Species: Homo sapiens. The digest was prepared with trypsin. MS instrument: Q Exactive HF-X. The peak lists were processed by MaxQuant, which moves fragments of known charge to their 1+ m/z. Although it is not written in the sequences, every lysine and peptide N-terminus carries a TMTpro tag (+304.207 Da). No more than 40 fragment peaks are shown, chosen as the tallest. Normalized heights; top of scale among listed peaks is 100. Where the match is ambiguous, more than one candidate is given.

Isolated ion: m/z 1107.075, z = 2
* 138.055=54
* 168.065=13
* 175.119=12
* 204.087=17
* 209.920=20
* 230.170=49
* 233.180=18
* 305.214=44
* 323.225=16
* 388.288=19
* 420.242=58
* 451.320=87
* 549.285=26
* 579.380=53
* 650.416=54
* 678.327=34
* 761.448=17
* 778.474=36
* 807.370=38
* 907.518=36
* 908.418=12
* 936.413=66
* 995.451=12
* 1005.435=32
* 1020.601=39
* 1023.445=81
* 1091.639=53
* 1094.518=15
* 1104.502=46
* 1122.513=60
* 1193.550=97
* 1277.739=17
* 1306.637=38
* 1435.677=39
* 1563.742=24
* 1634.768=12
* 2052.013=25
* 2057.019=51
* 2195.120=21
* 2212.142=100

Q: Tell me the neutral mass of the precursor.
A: First m/z − 1.00728, then × 2: 2212.135 Da.

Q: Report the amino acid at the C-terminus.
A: K, that is, lysine.

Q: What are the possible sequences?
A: DEEEESVALEQAQK
Chance of being right: 0.99
Could also be: nothing close

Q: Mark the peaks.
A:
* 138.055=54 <unassigned>
* 168.065=13 <unassigned>
* 175.119=12 <unassigned>
* 204.087=17 <unassigned>
* 209.920=20 <unassigned>
* 230.170=49 <unassigned>
* 233.180=18 <unassigned>
* 305.214=44 <tag ion>
* 323.225=16 <unassigned>
* 388.288=19 <unassigned>
* 420.242=58 <b1>
* 451.320=87 <y1>
* 549.285=26 <b2>
* 579.380=53 <y2>
* 650.416=54 <y3>
* 678.327=34 <b3>
* 761.448=17 <y4-NH3>
* 778.474=36 <y4>
* 807.370=38 <b4>
* 907.518=36 <y5>
* 908.418=12 <a5>
* 936.413=66 <b5>
* 995.451=12 <a6>
* 1005.435=32 <b6-H2O>
* 1020.601=39 <y6>
* 1023.445=81 <b6>
* 1091.639=53 <y7>
* 1094.518=15 <a7>
* 1104.502=46 <b7-H2O>
* 1122.513=60 <b7>
* 1193.550=97 <b8>
* 1277.739=17 <y9>
* 1306.637=38 <b9>
* 1435.677=39 <b10>
* 1563.742=24 <b11>
* 1634.768=12 <b12>
* 2052.013=25 <unassigned>
* 2057.019=51 <unassigned>
* 2195.120=21 <unassigned>
* 2212.142=100 <unassigned>

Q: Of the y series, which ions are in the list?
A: y1, y2, y3, y4, y5, y6, y7 and y9.